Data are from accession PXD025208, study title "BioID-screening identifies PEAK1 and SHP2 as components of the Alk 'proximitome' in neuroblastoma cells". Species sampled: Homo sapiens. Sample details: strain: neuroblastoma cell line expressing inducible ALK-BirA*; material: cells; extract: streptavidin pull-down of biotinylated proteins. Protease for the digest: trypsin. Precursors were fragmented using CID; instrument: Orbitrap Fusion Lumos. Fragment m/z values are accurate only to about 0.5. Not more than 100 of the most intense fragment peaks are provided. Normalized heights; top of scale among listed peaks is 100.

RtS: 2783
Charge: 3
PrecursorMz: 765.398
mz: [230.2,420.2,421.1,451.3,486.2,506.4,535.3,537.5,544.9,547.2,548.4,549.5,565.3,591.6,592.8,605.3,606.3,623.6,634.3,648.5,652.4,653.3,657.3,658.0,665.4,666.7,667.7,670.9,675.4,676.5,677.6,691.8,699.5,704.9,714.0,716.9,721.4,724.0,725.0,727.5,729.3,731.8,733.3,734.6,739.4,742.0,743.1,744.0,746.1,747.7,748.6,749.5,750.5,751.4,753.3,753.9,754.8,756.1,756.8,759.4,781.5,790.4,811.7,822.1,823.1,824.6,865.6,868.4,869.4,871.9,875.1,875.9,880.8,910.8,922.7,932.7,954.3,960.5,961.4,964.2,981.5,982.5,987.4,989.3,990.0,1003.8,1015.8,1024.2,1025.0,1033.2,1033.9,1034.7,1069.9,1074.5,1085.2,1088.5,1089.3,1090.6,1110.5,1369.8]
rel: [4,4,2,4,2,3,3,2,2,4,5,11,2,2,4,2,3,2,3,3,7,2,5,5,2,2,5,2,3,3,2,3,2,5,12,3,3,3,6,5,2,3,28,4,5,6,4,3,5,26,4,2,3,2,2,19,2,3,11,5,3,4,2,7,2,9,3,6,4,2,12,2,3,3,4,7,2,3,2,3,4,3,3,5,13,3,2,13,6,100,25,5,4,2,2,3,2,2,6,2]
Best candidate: (+304.21)-DDAPASVHSEITDSNK(+304.21) 0.99
Modified residues: a TMTpro tag on the N-terminus and a TMTpro tag on K16 | Cleavages seen: 11 of 15 | Protein: Angiogenic factor with G patch and FHA domains 1 (AGGF1, Q8N302) | Residues: 607-622 | Organism: Homo sapiens
Matched peaks:
m/z 420.2: b1
m/z 451.3: y1
m/z 535.3: b2
m/z 549.5: b8(2+)
m/z 565.3: y2
m/z 606.3: b3
m/z 634.3: y3-18
m/z 652.4: y3
m/z 653.3: y3 M+1
m/z 714.0: b11(2+)
m/z 868.4: y5
m/z 869.4: y5 M+1
m/z 960.5: b7
m/z 961.4: b7 M+1
m/z 981.5: y6
m/z 982.5: y6 M+1
m/z 1110.5: y7